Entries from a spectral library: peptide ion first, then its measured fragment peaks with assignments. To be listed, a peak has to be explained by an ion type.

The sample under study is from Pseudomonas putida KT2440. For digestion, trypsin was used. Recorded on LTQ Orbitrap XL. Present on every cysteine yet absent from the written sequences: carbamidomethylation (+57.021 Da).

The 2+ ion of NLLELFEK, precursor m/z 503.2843
1. 84.045 (0.031) = Imm-E-H2O
2. 84.081 (0.085) = Imm-K-NH3
3. 86.097 (1.000) = Imm-L/I
4. 87.056 (0.030) = a1
5. 120.081 (0.094) = Imm-F
6. 129.102 (0.148) = y1-H2O
7. 130.086 (0.015) = y1-NH3
8. 147.112 (0.090) = y1
9. 200.139 (0.665) = a2
10. 228.134 (0.143) = b2
11. 243.133 (0.039) = int LE
12. 276.155 (0.014) = y2
13. 423.222 (0.087) = y3
14. 536.309 (0.083) = y4
15. 665.346 (0.141) = y5
16. 778.432 (0.226) = y6
Est. probability: 0.99

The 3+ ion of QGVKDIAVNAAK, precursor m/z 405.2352
1. 84.046 (0.112) = Imm-Q-NH3
2. 84.081 (0.586) = Imm-K-NH3
3. 86.097 (0.888) = Imm-L/I
4. 129.102 (1.000) = y1-H2O
5. 130.086 (0.063) = y1-NH3
6. 147.113 (0.547) = y1
7. 186.087 (0.279) = b2
8. 218.149 (0.448) = y2
9. 255.635 (0.052) = b5-H2O²⁺
10. 285.156 (0.298) = b3
11. 289.187 (0.289) = y3
12. 356.190 (0.116) = int AVNA
13. 399.231 (0.345) = precursor-H2O³⁺
14. 403.229 (0.987) = y4
15. 502.299 (0.641) = y5
16. 511.251 (0.548) = b5-NH3
17. 573.337 (0.563) = y6
18. 624.332 (0.224) = b6-NH3
19. 695.368 (0.210) = b7-NH3
Est. probability: 0.99